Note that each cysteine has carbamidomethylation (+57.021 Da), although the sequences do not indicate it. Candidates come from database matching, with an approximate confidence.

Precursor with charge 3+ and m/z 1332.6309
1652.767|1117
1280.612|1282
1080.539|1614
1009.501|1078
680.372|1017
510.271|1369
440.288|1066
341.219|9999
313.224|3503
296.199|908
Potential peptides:
- AVAVVPVGFM[Oxidation]SDHM[Oxidation]EVLWDLDTEAAEAAEEAGLSFTR (0.60)
Precursor neutral mass: 3994.871 Da
Peak labels: 341.22 is b4; 313.22 is a4; 1080.54 is y10; 510.27 is y4; 1280.61 is y12; 1652.77 is y16; 1009.50 is y9; 440.29 is b5; 680.37 is y6; 296.20 is internal VVP

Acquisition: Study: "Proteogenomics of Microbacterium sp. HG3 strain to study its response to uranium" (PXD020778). Taxon: Microbacterium sp. The proteins underwent trypsin digestion. Recorded on Q Exactive HF.